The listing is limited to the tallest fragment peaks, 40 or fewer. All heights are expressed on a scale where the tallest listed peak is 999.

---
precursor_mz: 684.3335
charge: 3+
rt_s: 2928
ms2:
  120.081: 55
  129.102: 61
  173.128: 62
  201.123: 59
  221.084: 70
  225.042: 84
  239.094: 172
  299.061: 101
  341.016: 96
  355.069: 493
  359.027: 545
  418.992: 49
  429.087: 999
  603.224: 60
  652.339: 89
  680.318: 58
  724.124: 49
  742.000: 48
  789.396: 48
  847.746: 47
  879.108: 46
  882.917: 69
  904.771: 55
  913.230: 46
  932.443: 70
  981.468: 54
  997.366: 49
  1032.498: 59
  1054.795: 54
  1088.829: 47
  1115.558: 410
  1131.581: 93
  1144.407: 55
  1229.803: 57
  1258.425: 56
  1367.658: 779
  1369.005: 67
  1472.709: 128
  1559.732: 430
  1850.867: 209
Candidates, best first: {"LSSGFSLEDPQTHSNRIY": "highly likely"}
Elemental formula: C89H135N25O31
Share of listed intensity explained: 25%
Cleavages seen: 7 of 17
Protein match: Heat shock protein HSP 90-beta (HSP90AB1, P08238)
Position in protein: 664-681
Measured neutral mass: 2049.979 Da
Peak identities: immonium F (120.081), a2 (173.128), b2 (201.123), y5 (652.339), y11^2+ (680.318), y6 (789.396), y9 (1115.558), y12 (1472.709), y13 (1559.732), y16 (1850.867)

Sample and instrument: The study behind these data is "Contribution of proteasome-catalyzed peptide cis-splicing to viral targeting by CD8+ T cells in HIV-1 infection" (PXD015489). Sample from Homo sapiens. Sample conditions: strain: C8166; material: T cell line cells; treatment: HIV-1 IIIB infection; extract: HLA class I-bound peptides (W6/32 immunoprecipitation). Sample preparation did not include digestion with a protease. MS used: Orbitrap Fusion Lumos.